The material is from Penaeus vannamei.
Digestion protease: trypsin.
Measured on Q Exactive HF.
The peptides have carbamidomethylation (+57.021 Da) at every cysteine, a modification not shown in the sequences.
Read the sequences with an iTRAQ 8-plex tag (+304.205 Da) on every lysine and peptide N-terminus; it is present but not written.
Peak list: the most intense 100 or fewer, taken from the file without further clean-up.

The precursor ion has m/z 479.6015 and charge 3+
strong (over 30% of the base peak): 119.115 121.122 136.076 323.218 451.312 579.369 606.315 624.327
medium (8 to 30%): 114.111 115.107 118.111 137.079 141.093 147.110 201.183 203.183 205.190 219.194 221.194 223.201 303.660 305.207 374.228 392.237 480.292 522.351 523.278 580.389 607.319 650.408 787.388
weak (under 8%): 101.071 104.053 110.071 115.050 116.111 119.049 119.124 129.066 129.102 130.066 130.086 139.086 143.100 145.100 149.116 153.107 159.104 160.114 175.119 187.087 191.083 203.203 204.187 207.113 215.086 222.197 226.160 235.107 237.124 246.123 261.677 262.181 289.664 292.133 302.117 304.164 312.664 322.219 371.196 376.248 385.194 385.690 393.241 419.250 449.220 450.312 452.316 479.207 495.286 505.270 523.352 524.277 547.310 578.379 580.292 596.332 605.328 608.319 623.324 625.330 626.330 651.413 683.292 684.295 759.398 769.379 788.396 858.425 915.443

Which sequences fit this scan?
1. SMTYAGAK - 99%

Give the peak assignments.
101.071 is int. AG-CO; 104.053 is imm(M); 114.111 is tag reporter; 115.107 is tag reporter; 116.111 is tag reporter; 118.111 is tag reporter; 119.115 is tag reporter; 121.122 is tag reporter; 129.066 is int. AG; 136.076 is imm(Y); 137.079 is imm(Y) 13C; 226.160 is y1 2+; 235.107 is int. YA; 261.677 is y2 2+; 262.181 is y2 2+ 13C; 305.207 is whole tag; 392.237 is b1; 393.241 is b1 13C; 451.312 is y1; 452.316 is y1 13C; 495.286 is a2; 505.270 is b2-H2O; 522.351 is y2; 523.278 is b2; 523.352 is y2 13C; 524.277 is b2 13C; 579.369 is y3; 596.332 is a3; 606.315 is b3-H2O; 607.319 is b3-H2O 13C; 608.319 is b3-H2O 13C2; 624.327 is b3; 625.330 is b3 13C; 626.330 is b3 13C2; 650.408 is y4; 651.413 is y4 13C; 769.379 is b4-H2O; 787.388 is b4; 788.396 is b4 13C; 858.425 is b5; 915.443 is b6